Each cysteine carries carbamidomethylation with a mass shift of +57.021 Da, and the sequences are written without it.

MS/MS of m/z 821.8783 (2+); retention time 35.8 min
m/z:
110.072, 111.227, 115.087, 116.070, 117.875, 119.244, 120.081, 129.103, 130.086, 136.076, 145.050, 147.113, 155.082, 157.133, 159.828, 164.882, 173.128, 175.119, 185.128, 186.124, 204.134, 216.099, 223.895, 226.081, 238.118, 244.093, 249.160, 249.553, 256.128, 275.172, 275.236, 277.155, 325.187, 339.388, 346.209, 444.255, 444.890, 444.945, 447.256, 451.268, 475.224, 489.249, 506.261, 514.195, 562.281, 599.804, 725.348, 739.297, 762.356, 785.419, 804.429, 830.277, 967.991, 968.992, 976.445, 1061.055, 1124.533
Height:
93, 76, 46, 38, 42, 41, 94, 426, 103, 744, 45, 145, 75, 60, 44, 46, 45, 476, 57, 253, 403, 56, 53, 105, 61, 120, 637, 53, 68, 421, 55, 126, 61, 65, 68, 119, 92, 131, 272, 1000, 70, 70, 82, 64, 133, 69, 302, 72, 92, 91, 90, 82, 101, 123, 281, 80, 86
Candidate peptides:
1. LYNEFNHYDTAAGK - secure, 99%
Modifications: none
Monoisotopic mass: 1641.7423 Da
Explained intensity: 54%
Backbone bonds with an ion: 9 of 13
Protein: Complement C1q and tumor necrosis factor-related protein 9A (C1QTNF9, P0C862)
Residues: 227-240
Order not fixed by the main ion series: L1-Y2, N3-F5, N6-H7
What each peak is: imm(H) = 110.07, imm(F) = 120.08, y1-H2O = 129.10, y1-NH3 = 130.09, imm(Y) = 136.08, y1 = 147.11, y2-H2O = 186.12, y2 = 204.13, internal NE-CO = 216.10, internal NE-H2O = 226.08, internal NE = 244.09, a2 = 249.16, y3 = 275.17, b2 = 277.16, y4 = 346.21, y5 = 447.26, y6 = 562.28, y7 = 725.35, y9 = 976.45

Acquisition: The specimen is from Homo sapiens. Fragmented by HCD.